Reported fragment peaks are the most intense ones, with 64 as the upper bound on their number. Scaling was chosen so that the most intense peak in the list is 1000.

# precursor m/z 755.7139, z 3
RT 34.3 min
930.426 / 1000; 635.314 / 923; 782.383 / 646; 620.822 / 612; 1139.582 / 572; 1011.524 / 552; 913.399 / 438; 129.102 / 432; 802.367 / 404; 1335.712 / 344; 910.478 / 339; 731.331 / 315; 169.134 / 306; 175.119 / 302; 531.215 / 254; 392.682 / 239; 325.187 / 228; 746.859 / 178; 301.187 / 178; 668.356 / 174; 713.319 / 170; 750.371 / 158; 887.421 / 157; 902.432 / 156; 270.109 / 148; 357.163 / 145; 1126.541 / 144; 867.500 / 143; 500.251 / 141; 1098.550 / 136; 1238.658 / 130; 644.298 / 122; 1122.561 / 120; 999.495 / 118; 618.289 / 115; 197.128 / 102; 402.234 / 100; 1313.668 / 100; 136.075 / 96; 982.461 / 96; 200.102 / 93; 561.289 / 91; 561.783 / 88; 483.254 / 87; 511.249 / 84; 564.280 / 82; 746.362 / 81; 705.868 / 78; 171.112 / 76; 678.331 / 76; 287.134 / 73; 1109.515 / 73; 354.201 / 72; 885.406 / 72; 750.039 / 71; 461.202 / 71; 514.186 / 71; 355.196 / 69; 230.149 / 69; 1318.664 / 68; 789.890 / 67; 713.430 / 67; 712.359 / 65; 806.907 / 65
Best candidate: [Carbamyl]-SREDLSAQPVQTKFPAYER (near certain, 99%)
Modified residues: carbamylation on the N-terminus
Elemental formula: C98H153N29O33
Precursor mass error: +0.6 ppm
Explained intensity: 74%
Cleavages seen: 12 of 18
From protein: Tight junction protein 1 (TJP1, Q07157)
Residues: 617-635
Order not fixed by the main ion series: S1-D4, P15-E18
Fragment annotation:
  175.119 y1 +R
  635.314 y5
  782.383 y6 +F
  910.478 y7 +K
  1011.524 y8 +T
  1139.582 y9 +Q
  1238.658 y10 +V
  1335.712 y11 +P
  668.356 y11^2+
  531.215 b4
  644.298 b5 +L
  731.331 b6 +S
  802.367 b7 +A
  930.426 b8 +Q
  1126.541 b10 +PV
  678.331 b12^2+ +QT
  287.134 y2-17
  618.289 y5-17
  1122.561 y9-17
  561.289 y9-18^2+
  561.783 y9-17^2+
  514.186 b4-17
  713.319 b6-18
  357.163 b6-18^2+
  392.682 b7-18^2+
  913.399 b8-17
  1109.515 b10-17
  806.907 b14-18^2+
  902.432 a8
  1098.550 a10
  750.039 parent-17^3+
  169.134 int PV-28
  197.128 int PV
  200.102 int AQ
  230.149 int TK
  325.187 int QPV
  461.202 int PAYE
  136.075 imm(Y)
  750.371 parent-17^3+ isotope

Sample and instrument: Origin (species): Homo sapiens. Recorded for this sample: clinical group: histologically normal; time: fetal; material: testis; extract: basic reversed-phase peptide fractionation; method: basic reversed-phase fractionation, LTQ Orbitrap Elite; fraction: 22. Protein cleavage by trypsin. Precursors were fragmented using HCD.